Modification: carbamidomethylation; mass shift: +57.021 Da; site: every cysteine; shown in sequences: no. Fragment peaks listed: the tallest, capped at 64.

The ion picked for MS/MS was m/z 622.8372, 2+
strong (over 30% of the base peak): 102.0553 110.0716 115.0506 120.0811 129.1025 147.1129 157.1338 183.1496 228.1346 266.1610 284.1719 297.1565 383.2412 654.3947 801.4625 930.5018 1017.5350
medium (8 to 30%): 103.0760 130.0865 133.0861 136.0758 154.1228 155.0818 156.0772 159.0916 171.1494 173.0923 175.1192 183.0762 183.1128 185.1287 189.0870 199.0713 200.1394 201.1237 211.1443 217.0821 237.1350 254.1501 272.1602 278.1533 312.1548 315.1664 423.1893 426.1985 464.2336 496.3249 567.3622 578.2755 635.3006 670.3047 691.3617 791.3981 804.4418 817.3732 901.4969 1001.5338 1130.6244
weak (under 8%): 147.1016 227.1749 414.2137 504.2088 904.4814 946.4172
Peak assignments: {"y1 +K": 147.1129, "y2 +H": 284.1719, "y3 +V": 383.2412, "y4 +L": 496.3249, "y5 +A": 567.3622, "y6 +S": 654.3947, "y7 +F": 801.4625, "y8 +E": 930.5018, "y9 +S": 1017.5350, "y10 +L": 1130.6244, "b1 +[Carbamyl]-A": 115.0506, "b2 +L": 228.1346, "b3 +S": 315.1664, "y1-H2O": 129.1025, "y1-NH3": 130.0865, "y2-H2O": 266.1610, "b3-H2O": 297.1565, "b4-H2O": 426.1985, "a2": 200.1394, "AL-CO internal": 157.1338, "LS-H2O internal": 183.1128, "AL internal": 185.1287, "SE-CO internal": 189.0870, "SE-H2O internal": 199.0713, "LS internal": 201.1237, "SE internal": 217.0821, "VH internal": 237.1350, "SAL-H2O internal": 254.1501, "SAL internal": 272.1602, "imm. E": 102.0553, "imm. H": 110.0716, "imm. F": 120.0811}
Best match: [Carbamyl]-ALSEFSALVHK
Match confidence: probable, 90%
PTMs: carbamylation on the N-terminus
Chemical formula: C56H89N15O17
Precursor error: +3.0 ppm
Bonds covered: 10 of 10
Organism: Mus musculus

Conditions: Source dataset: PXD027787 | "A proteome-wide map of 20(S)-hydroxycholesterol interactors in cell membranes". Sampled organism(s): Mus musculus. Sample details: strain: NIH3T3; material: cell lysate; extract: biotinylated 20(S)-hydroxycholesterol probe pulldown. Digestion was done with trypsin. Fragmentation method: HCD.